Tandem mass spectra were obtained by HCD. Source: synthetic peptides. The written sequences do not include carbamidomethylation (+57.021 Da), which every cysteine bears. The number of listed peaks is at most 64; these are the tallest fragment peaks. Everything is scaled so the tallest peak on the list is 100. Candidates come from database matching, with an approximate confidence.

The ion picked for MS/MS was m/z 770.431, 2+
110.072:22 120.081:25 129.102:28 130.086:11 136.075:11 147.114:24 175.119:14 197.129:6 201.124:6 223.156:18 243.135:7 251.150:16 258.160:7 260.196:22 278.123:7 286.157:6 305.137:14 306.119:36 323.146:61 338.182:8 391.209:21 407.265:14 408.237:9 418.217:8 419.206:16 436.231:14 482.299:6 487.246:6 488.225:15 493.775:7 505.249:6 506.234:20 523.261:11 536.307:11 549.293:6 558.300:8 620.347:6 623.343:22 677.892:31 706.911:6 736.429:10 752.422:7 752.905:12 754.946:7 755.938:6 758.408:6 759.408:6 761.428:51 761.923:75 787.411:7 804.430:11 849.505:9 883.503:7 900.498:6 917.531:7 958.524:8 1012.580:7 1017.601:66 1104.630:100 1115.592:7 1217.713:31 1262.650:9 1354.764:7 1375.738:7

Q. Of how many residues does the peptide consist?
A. Number of residues: 14.

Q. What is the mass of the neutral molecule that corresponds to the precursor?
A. 1538.847 Da, the result of (m/z minus 1.00728) times 2.

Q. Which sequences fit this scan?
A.
* QGHISPALLSEFLK (0.99)

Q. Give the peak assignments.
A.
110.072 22 H immonium
120.081 25 F immonium
129.102 28 y1-H2O
130.086 11 y1-NH3
136.075 11 ?
147.114 24 y1
175.119 14 ?
197.129 6 ?
201.124 6 IS internal
223.156 18 HI-CO internal
243.135 7 ?
251.150 16 HI internal
258.160 7 ?
260.196 22 y2
278.123 7 ?
286.157 6 ?
305.137 14 b3-H2O
306.119 36 b3-NH3
323.146 61 b3
338.182 8 HIS internal
391.209 21 ?
407.265 14 y3
408.237 9 a4
418.217 8 b4-H2O
419.206 16 b4-NH3
436.231 14 b4
482.299 6 PALLS internal
487.246 6 ?
488.225 15 ?
493.775 7 b10-H2O++
505.249 6 b5-H2O
506.234 20 b5-NH3
523.261 11 b5
536.307 11 y4
549.293 6 ?
558.300 8 b11-H2O++
620.347 6 ?
623.343 22 y5
677.892 31 y12++
706.911 6 ?
736.429 10 y6
752.422 7 ?
752.905 12 ?
754.946 7 ?
755.938 6 ?
758.408 6 ?
759.408 6 ?
761.428 51 precursor-H2O++
761.923 75 precursor-NH3++
787.411 7 b8-NH3
804.430 11 b8
849.505 9 y7
883.503 7 ?
900.498 6 b9-NH3
917.531 7 b9
958.524 8 ?
1012.580 7 ?
1017.601 66 y9
1104.630 100 y10
1115.592 7 b11-H2O
1217.713 31 y11
1262.650 9 b12-H2O
1354.764 7 y12
1375.738 7 b13-H2O

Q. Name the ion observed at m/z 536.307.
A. The peak at m/z 536.307 belongs to y4, i.e. the last 4 residues (EFLK), charge 1+.

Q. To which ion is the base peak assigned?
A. That peak, m/z 1104.630, is y10: the last 10 residues (SPALLSEFLK), charge 1+.

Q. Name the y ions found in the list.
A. y1, y2, y3, y4, y5, y6, y7, y9, y10, y11 and y12.

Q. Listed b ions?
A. b3, b4, b5, b8 and b9.